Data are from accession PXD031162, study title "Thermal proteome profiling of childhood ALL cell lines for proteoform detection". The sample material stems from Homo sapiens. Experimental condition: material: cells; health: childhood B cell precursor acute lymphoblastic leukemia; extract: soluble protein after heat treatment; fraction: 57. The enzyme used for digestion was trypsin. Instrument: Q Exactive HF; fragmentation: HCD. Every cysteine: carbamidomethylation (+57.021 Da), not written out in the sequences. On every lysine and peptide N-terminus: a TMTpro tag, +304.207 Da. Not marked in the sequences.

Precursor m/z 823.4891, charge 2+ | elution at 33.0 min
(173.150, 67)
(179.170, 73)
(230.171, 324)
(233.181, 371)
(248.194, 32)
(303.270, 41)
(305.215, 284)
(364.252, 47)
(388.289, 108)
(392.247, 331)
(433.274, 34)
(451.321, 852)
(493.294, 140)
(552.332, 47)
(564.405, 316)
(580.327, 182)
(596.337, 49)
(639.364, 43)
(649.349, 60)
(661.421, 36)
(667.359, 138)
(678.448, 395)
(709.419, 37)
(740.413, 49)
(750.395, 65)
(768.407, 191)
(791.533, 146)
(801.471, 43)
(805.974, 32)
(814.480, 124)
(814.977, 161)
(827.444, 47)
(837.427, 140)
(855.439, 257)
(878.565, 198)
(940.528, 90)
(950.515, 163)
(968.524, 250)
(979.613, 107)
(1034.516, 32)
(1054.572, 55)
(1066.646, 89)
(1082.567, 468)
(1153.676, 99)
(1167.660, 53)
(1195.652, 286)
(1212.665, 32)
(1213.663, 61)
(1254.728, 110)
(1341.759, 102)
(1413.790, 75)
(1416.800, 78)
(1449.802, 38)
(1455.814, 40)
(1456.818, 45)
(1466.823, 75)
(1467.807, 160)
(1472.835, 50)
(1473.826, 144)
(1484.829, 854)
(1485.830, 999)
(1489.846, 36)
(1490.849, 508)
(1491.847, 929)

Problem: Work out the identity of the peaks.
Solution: 451.321 [y1 +K], 564.405 [y2 +L], 678.448 [y3 +N], 791.533 [y4 +L], 878.565 [y5 +S], 979.613 [y6 +T], 1066.646 [y7 +S], 1153.676 [y8 +S], 1254.728 [y9 +T], 392.247 [b1 +S], 493.294 [b2 +T], 580.327 [b3 +S], 667.359 [b4 +S], 768.407 [b5 +T], 855.439 [b6 +S], 968.524 [b7 +L], 1082.567 [b8 +N], 1195.652 [b9 +L], 661.421 [y3-NH3], 649.349 [b4-H2O], 750.395 [b5-H2O], 837.427 [b6-H2O], 950.515 [b7-H2O], 364.252 [a1], 552.332 [a3], 639.364 [a4], 740.413 [a5], 827.444 [a6], 940.528 [a7], 1054.572 [a8], 1167.660 [a9], 814.480 [precursor-H2O²⁺], 814.977 [precursor-NH3²⁺], 305.215 [tag ion]

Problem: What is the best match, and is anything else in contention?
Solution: STSSTSLNLK - 0.99

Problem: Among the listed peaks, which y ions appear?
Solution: y1, y2, y3, y4, y5, y6, y7, y8 and y9.

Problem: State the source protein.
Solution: Serine/threonine-protein kinase SMG1 (SMG1, Q96Q15), residues 1216 to 1225.

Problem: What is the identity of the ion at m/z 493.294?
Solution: Ion: b2. m/z: 493.294. Corresponds to the first 2 residues (ST), charge 1+.

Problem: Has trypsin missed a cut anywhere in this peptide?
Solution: No missed cleavages.